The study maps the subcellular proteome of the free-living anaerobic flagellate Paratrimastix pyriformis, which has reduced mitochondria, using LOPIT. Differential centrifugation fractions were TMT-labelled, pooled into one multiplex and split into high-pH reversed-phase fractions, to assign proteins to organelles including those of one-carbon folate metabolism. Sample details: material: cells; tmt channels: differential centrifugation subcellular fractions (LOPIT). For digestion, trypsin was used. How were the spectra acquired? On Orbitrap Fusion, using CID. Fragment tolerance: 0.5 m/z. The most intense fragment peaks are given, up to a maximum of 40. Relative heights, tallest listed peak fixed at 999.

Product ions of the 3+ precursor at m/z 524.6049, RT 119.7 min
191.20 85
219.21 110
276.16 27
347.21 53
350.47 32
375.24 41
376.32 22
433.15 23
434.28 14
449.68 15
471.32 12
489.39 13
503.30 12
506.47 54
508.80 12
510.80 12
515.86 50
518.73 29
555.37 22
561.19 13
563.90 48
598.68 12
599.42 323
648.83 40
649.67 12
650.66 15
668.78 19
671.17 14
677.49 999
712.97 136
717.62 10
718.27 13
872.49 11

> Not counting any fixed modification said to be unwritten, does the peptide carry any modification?
No reportable modification.

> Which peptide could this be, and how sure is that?
FAGVADLLNHMVER (0.99)

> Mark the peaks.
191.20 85 a2
219.21 110 b2
276.16 27 b3
347.21 53 a4
350.47 32 unknown
375.24 41 b4
376.32 22 unknown
433.15 23 y11^3
434.28 14 unknown
449.68 15 unknown
471.32 12 unknown
489.39 13 unknown
503.30 12 unknown
506.47 54 y8^2
508.80 12 unknown
510.80 12 unknown
515.86 50 unknown
518.73 29 p-H2O^3
555.37 22 unknown
561.19 13 unknown
563.90 48 y9^2
598.68 12 unknown
599.42 323 y10^2
648.83 40 y11^2
649.67 12 unknown
650.66 15 unknown
668.78 19 unknown
671.17 14 unknown
677.49 999 y12^2
712.97 136 y13^2
717.62 10 unknown
718.27 13 unknown
872.49 11 unknown

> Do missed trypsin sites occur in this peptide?
No, none.

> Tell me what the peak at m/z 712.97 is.
It is y13^2 at m/z 712.97: the last 13 residues (AGVADLLNHMVER), charge 2+.

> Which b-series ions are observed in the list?
b2, b3 and b4.

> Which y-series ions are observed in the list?
y8, y9, y10, y11, y12 and y13.